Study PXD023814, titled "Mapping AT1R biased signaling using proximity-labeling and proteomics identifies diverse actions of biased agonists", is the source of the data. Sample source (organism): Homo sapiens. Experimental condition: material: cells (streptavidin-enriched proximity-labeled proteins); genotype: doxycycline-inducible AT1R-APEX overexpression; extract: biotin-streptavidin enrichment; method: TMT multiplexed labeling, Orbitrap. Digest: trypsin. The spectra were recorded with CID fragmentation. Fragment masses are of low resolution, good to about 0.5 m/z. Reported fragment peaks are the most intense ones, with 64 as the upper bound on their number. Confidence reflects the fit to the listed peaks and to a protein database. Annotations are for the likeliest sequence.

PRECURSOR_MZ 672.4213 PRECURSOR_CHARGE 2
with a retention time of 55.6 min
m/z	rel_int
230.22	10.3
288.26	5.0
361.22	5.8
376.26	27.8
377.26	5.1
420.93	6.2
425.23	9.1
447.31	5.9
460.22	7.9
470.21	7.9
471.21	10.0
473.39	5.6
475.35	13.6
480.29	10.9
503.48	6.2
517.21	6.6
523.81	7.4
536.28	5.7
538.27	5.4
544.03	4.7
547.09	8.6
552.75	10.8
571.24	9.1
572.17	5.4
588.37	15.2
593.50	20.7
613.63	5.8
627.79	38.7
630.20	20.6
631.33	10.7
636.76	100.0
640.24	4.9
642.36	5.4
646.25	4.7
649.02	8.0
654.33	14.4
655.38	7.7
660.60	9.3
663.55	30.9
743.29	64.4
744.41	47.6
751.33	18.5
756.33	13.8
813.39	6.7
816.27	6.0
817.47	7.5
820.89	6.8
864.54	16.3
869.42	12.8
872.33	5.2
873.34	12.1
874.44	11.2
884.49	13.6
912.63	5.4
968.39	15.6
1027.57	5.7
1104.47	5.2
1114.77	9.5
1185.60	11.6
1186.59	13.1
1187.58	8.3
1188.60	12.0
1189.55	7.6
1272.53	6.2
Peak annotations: y1 +K(tmt) at 376.26 | y2 +V at 475.35 | y3 +L at 588.37 | y4 +Y at 751.33 | y5 +L at 864.54 | y6 +Y at 1027.57 | b2 +(tmt)-SY at 480.29 | b3 +L at 593.50 | b4 +Y at 756.33 | b5 +L at 869.42 | b6 +V at 968.39 | parent-H2O(2+) at 663.55 | y1 13C at 377.26
Candidates:
- (tmt)-SYLYLVK(tmt) (confident, 99%)
Mods: a TMT 6/10/11-plex tag on the N-terminus and a TMT 6/10/11-plex tag on K7
Formula: C60[13C]8H108N10[15N]2O15
Share of listed intensity explained: 25%
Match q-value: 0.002
Specificity: one end was not made by the enzyme
Order taken from the database: none